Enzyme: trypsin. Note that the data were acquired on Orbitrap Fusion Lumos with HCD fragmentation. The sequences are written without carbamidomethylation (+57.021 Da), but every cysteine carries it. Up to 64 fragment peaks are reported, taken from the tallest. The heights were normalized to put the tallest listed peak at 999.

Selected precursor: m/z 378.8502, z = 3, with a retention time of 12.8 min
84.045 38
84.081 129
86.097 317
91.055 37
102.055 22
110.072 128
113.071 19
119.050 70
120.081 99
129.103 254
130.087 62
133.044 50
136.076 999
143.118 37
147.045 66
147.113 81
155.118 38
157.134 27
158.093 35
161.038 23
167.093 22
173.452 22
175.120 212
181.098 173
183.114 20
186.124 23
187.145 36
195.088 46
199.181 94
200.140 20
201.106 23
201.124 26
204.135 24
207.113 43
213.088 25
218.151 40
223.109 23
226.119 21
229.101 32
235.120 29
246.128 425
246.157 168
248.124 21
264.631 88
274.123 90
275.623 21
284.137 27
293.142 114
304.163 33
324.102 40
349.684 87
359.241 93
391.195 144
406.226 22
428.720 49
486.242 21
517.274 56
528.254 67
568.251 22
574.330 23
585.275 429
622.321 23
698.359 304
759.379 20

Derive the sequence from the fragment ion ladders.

Precursor m/z = 378.8502, charge = 3+, neutral mass = 1133.529 Da.

Reading the y ions from the C-terminus, with water plus a proton (19.018) as the start:
y1 175.120: +156.102 = R
y2 304.163: +129.043 = E
y3 391.195: +87.032 = S
y4 528.254: +137.059 = H
y5 585.275: +57.021 = G
y6 698.359: +113.084 = L/I
Gap from the last y ion to MH+: 436.18 = residues not identified by this step

Combined: <436.18>LGHSER. These steps give only the mass of each gap. Read L as L or I.

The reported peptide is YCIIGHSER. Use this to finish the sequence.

436.18 = YC(+57.02)I (calculated 436.178)
Total: 1133.529 Da calculated, 1133.529 Da from the precursor.

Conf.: confident
Interpreted peaks:
- imm E-H2O, 84.045
- imm L/I, 86.097
- imm E, 102.055
- imm H, 110.072
- imm C(cam), 133.044
- imm Y, 136.076
- y1-NH3, 158.093
- int GH-CO, 167.093
- y1, 175.120
- int GH, 195.088
- int CI-CO, 246.128
- y4++, 264.631
- int CI, 274.123
- y5-H2O++, 284.137
- y5++, 293.142
- y2, 304.163
- b2, 324.102
- y6++, 349.684
- y3, 391.195
- y7++, 406.226
- y8++, 486.242
- y4, 528.254
- y5-NH3, 568.251
- y5, 585.275
- y6, 698.359